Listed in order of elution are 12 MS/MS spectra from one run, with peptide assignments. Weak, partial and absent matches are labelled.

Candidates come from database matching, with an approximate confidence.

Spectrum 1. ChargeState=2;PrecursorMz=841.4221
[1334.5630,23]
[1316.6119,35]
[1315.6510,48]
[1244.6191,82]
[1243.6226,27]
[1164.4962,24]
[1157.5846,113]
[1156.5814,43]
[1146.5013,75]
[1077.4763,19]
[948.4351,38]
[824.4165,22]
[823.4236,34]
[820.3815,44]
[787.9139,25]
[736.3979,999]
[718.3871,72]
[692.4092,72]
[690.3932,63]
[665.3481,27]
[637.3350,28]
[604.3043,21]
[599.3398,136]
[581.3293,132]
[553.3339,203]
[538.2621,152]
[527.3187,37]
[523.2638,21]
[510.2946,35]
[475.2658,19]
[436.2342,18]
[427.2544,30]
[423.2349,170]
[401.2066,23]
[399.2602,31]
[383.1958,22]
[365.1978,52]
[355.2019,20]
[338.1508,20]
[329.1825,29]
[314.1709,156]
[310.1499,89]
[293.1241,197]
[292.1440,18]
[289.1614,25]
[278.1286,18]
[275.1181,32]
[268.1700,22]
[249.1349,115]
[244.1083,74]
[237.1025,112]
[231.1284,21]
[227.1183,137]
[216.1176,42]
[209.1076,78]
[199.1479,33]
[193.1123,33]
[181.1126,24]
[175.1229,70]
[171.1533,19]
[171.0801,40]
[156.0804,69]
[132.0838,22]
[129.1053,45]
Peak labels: y1+ +R at 175.1229, y11+ at 1157.5846, y12+ +S at 1244.6191, y13+ +A at 1315.6510, b3+ +VQH at 365.1978, b4+ +A at 436.2342, b5+ +S at 523.2638, b9-H2O++ at 401.2066
Suggested sequence: VQHASPAGAYAHTVN(deam)R picked at isotope +2
Conf.: very low, 35%
Other candidates: anything else (moderate, 65%)
Observed mass: 1680.830 Da (M+2 peak)

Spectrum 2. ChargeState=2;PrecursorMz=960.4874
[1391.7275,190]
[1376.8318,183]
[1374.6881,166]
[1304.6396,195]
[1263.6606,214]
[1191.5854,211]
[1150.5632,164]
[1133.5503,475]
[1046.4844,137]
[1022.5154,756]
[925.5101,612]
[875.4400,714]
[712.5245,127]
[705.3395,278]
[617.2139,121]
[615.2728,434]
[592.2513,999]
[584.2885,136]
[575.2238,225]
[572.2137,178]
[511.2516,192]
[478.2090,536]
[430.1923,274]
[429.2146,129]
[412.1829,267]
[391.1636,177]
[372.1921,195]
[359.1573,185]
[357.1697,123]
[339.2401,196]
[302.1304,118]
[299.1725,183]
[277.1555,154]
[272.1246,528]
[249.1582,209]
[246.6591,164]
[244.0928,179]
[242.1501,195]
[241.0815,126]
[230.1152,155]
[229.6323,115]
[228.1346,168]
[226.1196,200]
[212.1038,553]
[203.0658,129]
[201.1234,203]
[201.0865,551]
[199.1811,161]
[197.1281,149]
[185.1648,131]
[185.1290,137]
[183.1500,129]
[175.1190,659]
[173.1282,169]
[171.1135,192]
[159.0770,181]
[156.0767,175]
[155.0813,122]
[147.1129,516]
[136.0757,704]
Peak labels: y1+ +K at 147.1129, y4+ +C(cam)GN at 478.2090, y5+ +N at 592.2513, y6+ +I at 705.3395, y8+ +GL at 875.4400, y9+ +F at 1022.5154, y10+ +Q at 1150.5632, y11+ +I at 1263.6606, y12+ +Q at 1391.7275, b2+ +GT at 159.0770, b3+ +A at 230.1152, b4+ +E at 359.1573, b5+ +A at 430.1923, y5-NH3+ at 575.2238, y10-NH3+ at 1133.5503, y12-NH3+ at 1374.6881, b3-H2O+ at 212.1038, b5-H2O+ at 412.1829, b6-H2O+ at 511.2516, internal AV at 171.1135, internal AE at 201.0865, internal VQ at 228.1346, internal QI at 242.1501, internal AEA at 272.1246, internal AVQ at 299.1725
Suggested sequence: GTAEAVQIQFGLINC(cam)GNK
Conf.: very high, 99%
Matched intensity: 55%
Observed mass: 1918.960 Da
Stretches of unproven order: G1-T2, G11-L12, C15-N17

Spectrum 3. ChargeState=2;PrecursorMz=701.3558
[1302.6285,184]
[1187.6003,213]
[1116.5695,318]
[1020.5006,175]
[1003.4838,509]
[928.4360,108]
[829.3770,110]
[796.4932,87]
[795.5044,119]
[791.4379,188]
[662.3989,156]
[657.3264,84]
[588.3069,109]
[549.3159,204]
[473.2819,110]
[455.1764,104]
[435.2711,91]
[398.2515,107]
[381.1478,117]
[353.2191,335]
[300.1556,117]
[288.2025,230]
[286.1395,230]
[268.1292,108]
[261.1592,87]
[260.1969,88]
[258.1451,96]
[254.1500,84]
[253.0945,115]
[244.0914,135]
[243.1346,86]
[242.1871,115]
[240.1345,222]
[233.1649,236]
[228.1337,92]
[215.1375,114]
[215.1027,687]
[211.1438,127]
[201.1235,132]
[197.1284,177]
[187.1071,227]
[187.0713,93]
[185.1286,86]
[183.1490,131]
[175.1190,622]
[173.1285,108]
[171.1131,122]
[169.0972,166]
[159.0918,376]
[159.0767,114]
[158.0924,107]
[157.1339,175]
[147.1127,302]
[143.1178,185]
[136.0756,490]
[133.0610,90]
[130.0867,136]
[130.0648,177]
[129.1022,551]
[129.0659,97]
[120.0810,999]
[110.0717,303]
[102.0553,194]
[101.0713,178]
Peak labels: y1+ +R at 175.1190, y2+ +L at 288.2025, y3+ +F at 435.2711, y4+ +N at 549.3159, y5+ +I at 662.3989, y6+ +E at 791.4379, y8+ +N(-nh3)D at 1003.4838, y9+ +L at 1116.5695, y10+ +A at 1187.6003, y11+ +D at 1302.6285, b2+ +VD at 215.1027, b3+ +A at 286.1395, y1-NH3+ at 158.0924, b3-H2O+ at 268.1292, a2+ at 187.1071, a3+ at 258.1451, internal AL-CO at 157.1339, internal DA-CO at 159.0767, internal AL at 185.1286, internal DA at 187.0713, internal EI-CO at 215.1375, internal IN at 228.1337, internal FL-CO at 233.1649, internal EI at 243.1346, internal FL at 261.1592, internal DAL at 300.1556, internal LN(-nh3)DE at 455.1764, E immonium at 102.0553, F immonium at 120.0810
Suggested sequence: VDALN(-nh3)DEINFLR
Conf.: moderate, 70%
Other candidates: anything else (very low, 30%)
Observed mass: 1400.697 Da

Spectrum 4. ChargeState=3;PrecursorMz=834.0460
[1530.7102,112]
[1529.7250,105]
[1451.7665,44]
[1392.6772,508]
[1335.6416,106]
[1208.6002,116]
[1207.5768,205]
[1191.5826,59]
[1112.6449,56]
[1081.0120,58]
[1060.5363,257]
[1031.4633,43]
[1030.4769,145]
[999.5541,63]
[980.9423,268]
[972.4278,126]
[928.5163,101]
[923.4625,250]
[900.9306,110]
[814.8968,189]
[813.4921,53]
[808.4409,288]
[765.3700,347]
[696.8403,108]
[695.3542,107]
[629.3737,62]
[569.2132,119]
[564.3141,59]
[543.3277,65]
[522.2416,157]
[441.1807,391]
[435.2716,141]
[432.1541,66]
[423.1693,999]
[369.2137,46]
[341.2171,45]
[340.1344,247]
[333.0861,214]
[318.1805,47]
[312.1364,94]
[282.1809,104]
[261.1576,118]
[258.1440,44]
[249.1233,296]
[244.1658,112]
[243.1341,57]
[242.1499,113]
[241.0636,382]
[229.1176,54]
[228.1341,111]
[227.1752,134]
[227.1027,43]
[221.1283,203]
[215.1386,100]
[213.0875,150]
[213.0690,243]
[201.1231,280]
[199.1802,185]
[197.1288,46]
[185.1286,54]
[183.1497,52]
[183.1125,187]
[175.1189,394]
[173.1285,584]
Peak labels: y1+ +R at 175.1189, y3+ +LF at 435.2716, y4+ +E at 564.3141, y5+ +M at 695.3542, y6+ +L at 808.4409, y7+ +D at 923.4625, y8+ +H at 1060.5363, y9+ +F at 1207.5768, y10+ +Q at 1335.6416, y11+ +G at 1392.6772, y11++ at 696.8403, y12+ +H at 1529.7250, y12++ at 765.3700, y13++ +V at 814.8968, y15++ +GD at 900.9306, y16++ +C(cam) at 980.9423, y17++ +V at 1030.4769, y18++ +T at 1081.0120, b2+ +C(pyrocam)P at 241.0636, b3+ +V at 340.1344, b4+ +T at 441.1807, y16-NH3++ at 972.4278, b4-H2O+ at 423.1693, b5-H2O+ at 522.2416, a2+ at 213.0690, a3+ at 312.1364, internal VT-CO at 173.1285, internal VT-H2O at 183.1125, internal PV at 197.1288, internal VT at 201.1231, internal EL-CO at 215.1386, internal DL at 229.1176, internal EL at 243.1341, internal LF at 261.1576, internal C(cam)GD at 333.0861, internal VC(cam)GD at 432.1541
Suggested sequence: C(pyrocam)PVTVC(cam)GDVHGQFHDLMELFR
Conf.: moderate, 75%
Other candidates: anything else (very low, 25%)
Observed mass: 2499.116 Da

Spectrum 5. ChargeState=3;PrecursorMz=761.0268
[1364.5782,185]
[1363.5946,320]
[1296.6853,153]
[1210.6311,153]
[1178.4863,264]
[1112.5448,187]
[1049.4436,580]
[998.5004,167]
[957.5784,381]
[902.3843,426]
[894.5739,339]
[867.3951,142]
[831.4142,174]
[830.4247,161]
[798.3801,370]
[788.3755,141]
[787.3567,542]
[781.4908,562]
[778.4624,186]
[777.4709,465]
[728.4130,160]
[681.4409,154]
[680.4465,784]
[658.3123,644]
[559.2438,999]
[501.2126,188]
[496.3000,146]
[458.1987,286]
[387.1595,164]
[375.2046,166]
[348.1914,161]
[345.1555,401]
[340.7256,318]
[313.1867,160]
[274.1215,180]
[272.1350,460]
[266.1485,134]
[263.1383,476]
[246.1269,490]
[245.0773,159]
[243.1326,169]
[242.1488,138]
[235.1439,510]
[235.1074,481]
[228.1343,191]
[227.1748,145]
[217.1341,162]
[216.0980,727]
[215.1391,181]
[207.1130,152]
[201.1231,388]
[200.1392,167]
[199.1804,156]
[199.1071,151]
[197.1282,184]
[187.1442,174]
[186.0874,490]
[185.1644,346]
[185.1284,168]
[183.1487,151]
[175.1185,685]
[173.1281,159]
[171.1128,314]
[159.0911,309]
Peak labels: y1+ +R at 175.1185, y2+ +D(-h2o) at 272.1350, y3+ +D at 387.1595, y4+ +A at 458.1987, y5+ +T at 559.2438, y6+ +V at 658.3123, y7+ +E at 787.3567, y8+ +D at 902.3843, y9+ +F at 1049.4436, y10+ +E at 1178.4863, y12+ +GQ at 1363.5946, b2+ +NT at 216.0980, b7-NH3+ at 788.3755, internal ISF at 348.1914
Suggested sequence: NTEISFILGQEFDEVTADD(-h2o)R
Conf.: high, 90%
Matched intensity: 33%
Observed mass: 2280.059 Da
Stretches of unproven order: N1-T2, E3-L8, G9-Q10

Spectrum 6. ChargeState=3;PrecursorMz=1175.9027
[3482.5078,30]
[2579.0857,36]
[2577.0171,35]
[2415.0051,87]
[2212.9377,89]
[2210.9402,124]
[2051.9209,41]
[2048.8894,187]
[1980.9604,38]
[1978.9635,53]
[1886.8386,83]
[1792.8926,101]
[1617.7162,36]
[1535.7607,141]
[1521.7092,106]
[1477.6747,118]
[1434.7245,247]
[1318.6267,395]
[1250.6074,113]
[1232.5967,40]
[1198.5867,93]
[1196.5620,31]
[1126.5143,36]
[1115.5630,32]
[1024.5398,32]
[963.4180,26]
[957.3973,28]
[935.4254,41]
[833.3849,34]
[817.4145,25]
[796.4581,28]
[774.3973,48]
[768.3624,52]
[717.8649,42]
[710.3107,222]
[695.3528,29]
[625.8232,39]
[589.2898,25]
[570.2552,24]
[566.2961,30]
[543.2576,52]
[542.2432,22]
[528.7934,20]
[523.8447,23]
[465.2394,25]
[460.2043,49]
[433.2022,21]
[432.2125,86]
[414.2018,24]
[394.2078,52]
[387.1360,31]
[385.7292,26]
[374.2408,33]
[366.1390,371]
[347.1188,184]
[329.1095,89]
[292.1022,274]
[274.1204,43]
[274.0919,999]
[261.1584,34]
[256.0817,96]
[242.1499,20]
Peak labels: y3+ +NLK at 374.2408, y7+ at 774.3973, y9+ +HL at 1024.5398, y11++ +PE at 625.8232, y13+ +PS at 1434.7245, y13++ at 717.8649, y14+ +T at 1535.7607, y17+ +SAV at 1792.8926, y18+ +W at 1978.9635, b4+ at 347.1188, b5+ +I at 460.2043, b10+ at 1126.5143, b4-H2O+ at 329.1095, b6-H2O+ at 570.2552
Suggested sequence: SGSDIQDYFLTGYVWSAVTPSPEHLGDEVNLK picked at isotope +1
Conf.: high, 90%
Matched intensity: 20%
Observed mass: 3524.686 Da (M+1 peak)
Stretches of unproven order: S1-D4, Q6-L10, T11-V14, S16-V18, P20-S21, P22-E23, H24-L25, G26-V29, N30-K32

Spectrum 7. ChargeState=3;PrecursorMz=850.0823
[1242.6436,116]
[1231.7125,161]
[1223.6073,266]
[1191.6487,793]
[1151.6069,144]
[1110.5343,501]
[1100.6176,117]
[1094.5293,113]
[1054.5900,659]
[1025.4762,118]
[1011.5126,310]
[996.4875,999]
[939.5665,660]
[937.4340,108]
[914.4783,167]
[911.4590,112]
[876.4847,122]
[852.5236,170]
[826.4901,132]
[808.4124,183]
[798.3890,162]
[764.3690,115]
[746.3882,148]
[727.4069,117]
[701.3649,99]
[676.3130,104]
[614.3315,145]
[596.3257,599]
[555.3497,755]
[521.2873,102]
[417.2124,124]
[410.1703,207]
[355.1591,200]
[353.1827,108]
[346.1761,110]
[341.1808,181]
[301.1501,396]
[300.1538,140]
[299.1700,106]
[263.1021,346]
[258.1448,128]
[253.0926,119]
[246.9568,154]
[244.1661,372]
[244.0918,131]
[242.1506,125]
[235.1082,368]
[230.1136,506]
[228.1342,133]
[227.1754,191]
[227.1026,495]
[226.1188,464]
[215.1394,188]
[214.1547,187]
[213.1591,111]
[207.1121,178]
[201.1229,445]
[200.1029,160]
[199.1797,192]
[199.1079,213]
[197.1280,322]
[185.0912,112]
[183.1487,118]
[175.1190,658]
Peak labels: y1+ +R at 175.1190, y4+ +AFQ at 521.2873, y6+ +NY at 798.3890, y8+ +PT at 996.4875, y9+ +N at 1110.5343, y10+ +L at 1223.6073, b2+ +TQ at 230.1136, b3+ +A at 301.1501, internal QAV at 299.1700, internal AVE at 300.1538
Suggested sequence: TQAVEYFGEWILNPTNYAFQR picked at isotope +1
Conf.: high, 90%
Matched intensity: 24%
Observed mass: 2547.225 Da (M+1 peak)
Stretches of unproven order: T1-Q2, V4-I11, P14-T15, N16-Y17, A18-Q20

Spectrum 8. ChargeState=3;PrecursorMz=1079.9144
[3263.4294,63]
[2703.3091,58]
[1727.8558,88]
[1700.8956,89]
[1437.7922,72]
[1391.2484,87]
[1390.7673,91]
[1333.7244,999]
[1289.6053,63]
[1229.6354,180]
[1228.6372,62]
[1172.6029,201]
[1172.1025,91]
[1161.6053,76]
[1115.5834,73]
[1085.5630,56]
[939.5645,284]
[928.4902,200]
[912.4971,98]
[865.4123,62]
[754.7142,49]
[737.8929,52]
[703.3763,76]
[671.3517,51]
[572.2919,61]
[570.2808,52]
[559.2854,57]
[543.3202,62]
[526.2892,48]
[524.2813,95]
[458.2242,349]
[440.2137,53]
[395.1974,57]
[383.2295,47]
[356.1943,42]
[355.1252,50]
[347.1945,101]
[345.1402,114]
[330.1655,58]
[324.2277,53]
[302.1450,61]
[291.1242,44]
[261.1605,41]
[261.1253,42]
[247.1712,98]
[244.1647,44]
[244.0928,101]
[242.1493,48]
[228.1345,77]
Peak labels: y7+ at 939.5645, y11+ at 1437.7922, y14++ +RFD at 928.4902, y18++ at 1172.1025, y19++ +I at 1228.6372, y21++ +PL at 1333.7244, b3+ +LTD at 330.1655, b4+ +Q at 458.2242, b4-H2O+ at 440.2137, internal QL at 242.1493, internal DQ at 244.0928, internal LPL at 324.2277, internal TDQ at 345.1402, y18++ M+1 at 1172.6029
Suggested sequence: LTDQLPLIIVC(cam)DRFDFVHDLVLYLYR picked at isotope +1
Conf.: high, 90%
Matched intensity: 53%
Observed mass: 3236.721 Da (M+1 peak)
Stretches of unproven order: L1-D3, P6-L7, I9-D12, R13-D15, F16-D19, L20-R26

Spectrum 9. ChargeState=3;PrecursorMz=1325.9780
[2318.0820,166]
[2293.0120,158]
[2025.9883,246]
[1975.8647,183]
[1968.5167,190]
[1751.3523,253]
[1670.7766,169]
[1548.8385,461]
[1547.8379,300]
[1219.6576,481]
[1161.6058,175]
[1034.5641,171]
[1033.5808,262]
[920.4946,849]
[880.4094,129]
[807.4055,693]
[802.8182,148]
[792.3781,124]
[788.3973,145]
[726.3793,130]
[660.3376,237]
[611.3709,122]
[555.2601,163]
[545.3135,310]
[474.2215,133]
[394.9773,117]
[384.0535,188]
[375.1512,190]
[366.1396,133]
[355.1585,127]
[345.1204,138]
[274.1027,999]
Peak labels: y4+ at 545.3135, y5+ +D at 660.3376, y6+ +F at 807.4055, y7+ +I at 920.4946, y8+ +I at 1033.5808, y9+ +W at 1219.6576, y12+ +SQL at 1547.8379, y16+ at 2025.9883, y18+ +YE at 2318.0820, b3+ +SGE at 274.1027, b5+ +VT at 474.2215, b4-H2O+ at 355.1585, internal PSC(cam) at 345.1204, internal PSC(cam)PL at 555.2601, internal PLLC(cam)EL at 726.3793, y12+ M+1 at 1548.8385
Suggested sequence: SGEVTPSC(cam)PLLC(cam)ELLYESEFDSQLWIIFDQNKR picked at isotope +2
Conf.: high, 90%
Matched intensity: 69%
Observed mass: 3974.912 Da (M+2 peak)
Stretches of unproven order: S1-E3, V4-T5, P6-L15, Y16-E17, S18-D21, S22-L24, Q30-R33

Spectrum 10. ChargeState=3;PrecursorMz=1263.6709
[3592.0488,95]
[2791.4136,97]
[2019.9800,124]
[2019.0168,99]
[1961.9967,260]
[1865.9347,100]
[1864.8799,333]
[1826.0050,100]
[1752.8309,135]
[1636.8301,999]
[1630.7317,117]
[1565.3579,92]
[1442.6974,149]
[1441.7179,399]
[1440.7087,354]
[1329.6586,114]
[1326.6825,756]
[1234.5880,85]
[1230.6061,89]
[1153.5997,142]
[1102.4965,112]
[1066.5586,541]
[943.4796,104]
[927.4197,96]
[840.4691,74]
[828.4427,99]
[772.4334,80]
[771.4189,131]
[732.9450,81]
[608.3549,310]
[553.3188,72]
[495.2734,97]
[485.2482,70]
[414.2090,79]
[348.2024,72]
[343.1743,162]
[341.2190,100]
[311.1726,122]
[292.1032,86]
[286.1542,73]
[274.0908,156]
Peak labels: y6+ at 840.4691, y7++ +E at 485.2482, y8+ +P at 1066.5586, y10+ +PY at 1326.6825, y11+ +N at 1440.7087, y13+ +PV at 1636.8301, y16+ +PLD at 1961.9967, y17+ +G at 2019.0168, b2+ +WV at 286.1542, b3+ +G at 343.1743, b4+ +A at 414.2090, b17+ at 1826.0050, internal PVN at 311.1726, internal VGAL at 341.2190, internal PIH at 348.2024, internal PIHF at 495.2734, internal PIHFI at 608.3549, internal PIHFIY at 771.4189, y11+ M+1 at 1441.7179
Suggested sequence: WVGALASVTIPIHFIYGPLDPVNPYPEFLELYR picked at isotope +2
Conf.: high, 90%
Matched intensity: 65%
Observed mass: 3787.991 Da (M+2 peak)
Stretches of unproven order: W1-V2, L5-Y16, P18-D20, P21-V22, P24-Y25, F28-R33

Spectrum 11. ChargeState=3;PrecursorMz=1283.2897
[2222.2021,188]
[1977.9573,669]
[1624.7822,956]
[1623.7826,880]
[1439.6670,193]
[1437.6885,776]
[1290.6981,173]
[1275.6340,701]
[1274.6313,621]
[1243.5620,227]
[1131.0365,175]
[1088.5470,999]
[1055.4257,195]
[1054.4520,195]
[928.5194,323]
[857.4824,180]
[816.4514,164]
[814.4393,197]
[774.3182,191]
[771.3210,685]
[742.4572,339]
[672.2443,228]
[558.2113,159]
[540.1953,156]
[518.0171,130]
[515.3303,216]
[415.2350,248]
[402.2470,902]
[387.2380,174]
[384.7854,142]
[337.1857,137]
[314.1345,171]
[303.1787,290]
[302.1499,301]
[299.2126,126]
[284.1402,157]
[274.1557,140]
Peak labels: y2+ +QR at 303.1787, y3+ +V at 402.2470, y4+ +I at 515.3303, y6+ +QV at 742.4572, y7+ +D at 857.4824, y8+ +A at 928.5194, y9+ +C(cam) at 1088.5470, y10+ +W at 1274.6313, y11+ +Y at 1437.6885, y12+ +W at 1623.7826, y16+ at 1977.9573, b6+ at 672.2443, b7+ +V at 771.3210, b9+ +PW at 1054.4520, b5-NH3+ at 540.1953, internal PW at 284.1402, internal PGF at 302.1499, internal PTD at 314.1345, internal PGFI at 415.2350, y10+ M+1 at 1275.6340, y12+ M+1 at 1624.7822
Suggested sequence: NPTDEDVPWPGFILGQTPASVWYWC(cam)ADQVIVQR picked at isotope +3
Conf.: high, 90%
Matched intensity: 79%
Observed mass: 3846.847 Da (M+3 peak)
Stretches of unproven order: N1-D6, P8-W9, P10-T17, P18-V21, Q28-V29, Q32-R33

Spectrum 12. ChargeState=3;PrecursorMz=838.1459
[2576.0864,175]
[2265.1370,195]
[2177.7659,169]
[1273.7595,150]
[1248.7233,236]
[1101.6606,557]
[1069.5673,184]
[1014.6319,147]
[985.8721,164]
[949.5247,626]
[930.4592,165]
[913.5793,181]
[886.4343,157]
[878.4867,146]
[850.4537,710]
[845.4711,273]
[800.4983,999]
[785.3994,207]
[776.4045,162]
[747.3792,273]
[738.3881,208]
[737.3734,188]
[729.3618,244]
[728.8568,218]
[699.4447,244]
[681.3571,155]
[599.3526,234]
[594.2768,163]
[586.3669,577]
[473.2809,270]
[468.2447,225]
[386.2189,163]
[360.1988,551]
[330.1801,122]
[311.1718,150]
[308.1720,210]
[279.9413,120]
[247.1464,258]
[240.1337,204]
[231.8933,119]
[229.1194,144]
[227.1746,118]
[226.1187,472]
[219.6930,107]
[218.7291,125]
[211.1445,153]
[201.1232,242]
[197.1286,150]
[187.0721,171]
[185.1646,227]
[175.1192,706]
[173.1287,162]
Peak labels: y1+ +R at 175.1192, y3+ +GQ at 360.1988, y4+ +L at 473.2809, y5+ +L at 586.3669, y6+ +L at 699.4447, y7+ +T at 800.4983, y8+ +L at 913.5793, y9+ +T at 1014.6319, y10+ +S at 1101.6606, y11+ +F at 1248.7233, b3+ +GLH at 308.1720, b7+ at 737.3734, b8+ +L at 850.4537, b9+ +V at 949.5247, internal LS-CO at 173.1287, internal LS at 201.1232, internal LL at 227.1746
Suggested sequence: GLHLNMALVLSNFSTLTLLLGQR picked at isotope +1
Conf.: very high, 98%
Matched intensity: 51%
Observed mass: 2511.416 Da (M+1 peak)
Stretches of unproven order: G1-H3, L4-A7, L10-N12, G21-Q22

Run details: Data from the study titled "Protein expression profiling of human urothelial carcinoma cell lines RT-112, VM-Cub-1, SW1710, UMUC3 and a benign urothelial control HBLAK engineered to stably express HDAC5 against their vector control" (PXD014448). Taxon: Homo sapiens. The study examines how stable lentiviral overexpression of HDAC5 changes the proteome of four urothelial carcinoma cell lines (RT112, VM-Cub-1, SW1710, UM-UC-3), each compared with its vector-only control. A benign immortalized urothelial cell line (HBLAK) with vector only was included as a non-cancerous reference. The sample: strain: RT-112; material: cultured cells; genotype: empty vector control; health: urothelial carcinoma; medium: DMEM GlutaMAX with 10% fetal calf serum. Digestion was done with trypsin. Instrument: Q Exactive, HCD.